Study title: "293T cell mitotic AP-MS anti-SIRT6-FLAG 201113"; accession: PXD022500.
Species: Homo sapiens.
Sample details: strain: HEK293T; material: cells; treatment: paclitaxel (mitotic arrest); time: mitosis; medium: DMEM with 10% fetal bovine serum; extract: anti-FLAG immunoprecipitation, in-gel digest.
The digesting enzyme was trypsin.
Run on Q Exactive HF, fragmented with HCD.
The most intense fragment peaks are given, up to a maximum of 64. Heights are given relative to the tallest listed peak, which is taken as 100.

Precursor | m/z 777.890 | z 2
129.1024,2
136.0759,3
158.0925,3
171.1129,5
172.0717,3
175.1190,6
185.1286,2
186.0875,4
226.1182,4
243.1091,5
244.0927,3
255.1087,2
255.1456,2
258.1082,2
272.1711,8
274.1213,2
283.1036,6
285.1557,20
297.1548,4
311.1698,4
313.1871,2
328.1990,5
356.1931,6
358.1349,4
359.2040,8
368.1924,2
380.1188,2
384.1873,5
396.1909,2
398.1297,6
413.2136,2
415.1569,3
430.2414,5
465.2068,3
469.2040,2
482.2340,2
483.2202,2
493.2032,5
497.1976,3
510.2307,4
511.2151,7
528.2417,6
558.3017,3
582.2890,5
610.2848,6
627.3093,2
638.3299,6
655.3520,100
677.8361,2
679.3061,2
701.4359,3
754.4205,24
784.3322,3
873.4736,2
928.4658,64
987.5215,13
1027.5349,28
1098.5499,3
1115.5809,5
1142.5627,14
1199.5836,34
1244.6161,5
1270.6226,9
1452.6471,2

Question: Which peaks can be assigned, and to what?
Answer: 175.1190: y1 +R; 272.1711: y2 +P; 359.2040: y3 +S; 430.2414: y4 +A; 558.3017: y5 +Q; 655.3520: y6 +P; 754.4205: y7 +V; 928.4658: y8 +C[Propionamide]; 1027.5349: y9 +V; 1142.5627: y10 +D; 1199.5836: y11 +G; 1270.6226: y12 +A; 171.1129: b2 +LG; 285.1557: b3 +N; 356.1931: b4 +A; 413.2136: b5 +G; 528.2417: b6 +D; 627.3093: b7 +V; 158.0925: y1-NH3; 255.1456: y2-NH3; 638.3299: y6-NH3; 396.1909: b5-NH3; 510.2307: b6-H2O; 511.2151: b6-NH3; 610.2848: b7-NH3; 784.3322: b8-NH3; 328.1990: a4; 172.0717: GN internal; 186.0875: NA internal; 226.1182: PQ internal; 243.1091: GNA internal; 244.0927: AGD internal; 274.1213: VC[Propionamide] internal; 297.1548: PQA internal; 358.1349: NAGD internal; 384.1873: PQAS internal

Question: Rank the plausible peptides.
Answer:
1. LGNAGDVC[Propionamide]VPQASPR, 0.90

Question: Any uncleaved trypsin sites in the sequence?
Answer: Missed cleavages: none.

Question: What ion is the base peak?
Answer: The peak at m/z 655.3520 belongs to y6, i.e. the last 6 residues (PQASPR), charge 1+.

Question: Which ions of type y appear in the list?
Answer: y1, y2, y3, y4, y5, y6, y7, y8, y9, y10, y11 and y12.

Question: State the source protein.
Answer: Coiled-coil domain-containing protein 8 (CCDC8, Q9H0W5), residues 249 to 263.